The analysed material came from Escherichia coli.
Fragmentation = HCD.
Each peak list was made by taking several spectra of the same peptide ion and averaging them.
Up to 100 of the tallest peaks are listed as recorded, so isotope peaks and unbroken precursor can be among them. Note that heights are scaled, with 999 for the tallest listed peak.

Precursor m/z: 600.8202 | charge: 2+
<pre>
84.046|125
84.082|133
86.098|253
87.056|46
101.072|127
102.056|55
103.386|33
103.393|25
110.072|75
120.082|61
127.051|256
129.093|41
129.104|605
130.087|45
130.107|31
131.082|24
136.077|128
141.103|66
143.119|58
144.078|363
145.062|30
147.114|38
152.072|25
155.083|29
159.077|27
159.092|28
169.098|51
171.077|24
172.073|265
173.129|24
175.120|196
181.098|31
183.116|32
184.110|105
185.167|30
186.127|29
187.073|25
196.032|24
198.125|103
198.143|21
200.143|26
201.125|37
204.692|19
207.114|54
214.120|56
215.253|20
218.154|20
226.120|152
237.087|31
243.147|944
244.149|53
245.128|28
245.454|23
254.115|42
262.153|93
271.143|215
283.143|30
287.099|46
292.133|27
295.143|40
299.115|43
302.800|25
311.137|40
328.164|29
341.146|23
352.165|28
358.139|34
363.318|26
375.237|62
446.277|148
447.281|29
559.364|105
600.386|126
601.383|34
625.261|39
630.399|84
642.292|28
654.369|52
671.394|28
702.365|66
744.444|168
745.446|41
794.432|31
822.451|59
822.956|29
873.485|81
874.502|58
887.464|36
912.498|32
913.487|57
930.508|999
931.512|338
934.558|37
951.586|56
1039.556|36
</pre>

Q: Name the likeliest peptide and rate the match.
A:
1) [Carbamidomethyl]-NVGENALAISR, almost certain

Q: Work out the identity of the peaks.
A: 930.508: y9 | 243.147: a2 | 144.078: a1 | 931.512: y9 M+1 | 172.073: b1 | 86.098: imm(L/I) | 271.143: b2 | 175.120: y1 | 744.444: y7 | 446.277: y4 | 84.046: imm(E-H2O) | 559.364: y5 | 262.153: y2 | 630.399: y6 | 873.485: y8 | 375.237: y3 | 874.502: y8 M+1 | 913.487: y9-NH3 | 102.056: imm(E) | 244.149: a2 M+1 | 87.056: imm(N) | 254.115: b2-NH3 | 745.446: y7 M+1 | 311.137: b3-NH3 | 625.261: b6-NH3 | 201.125: IS internal | 183.116: IS-H2O internal | 912.498: y9-H2O | 447.281: y4 M+1 | 328.164: b3 | 642.292: b6 | 245.128: y2-NH3 | 159.077: GE-CO internal | 187.073: GE internal | 173.129: IS-CO internal

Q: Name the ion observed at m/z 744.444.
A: Peak at m/z 744.444, assigned y7: the last 7 residues (NALAISR), charge 1+.

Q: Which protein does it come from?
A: Bifunctional protein GlmU (glmU, P0ACC7), residues 430 to 440.

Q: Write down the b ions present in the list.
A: b1, b2, b3 and b6.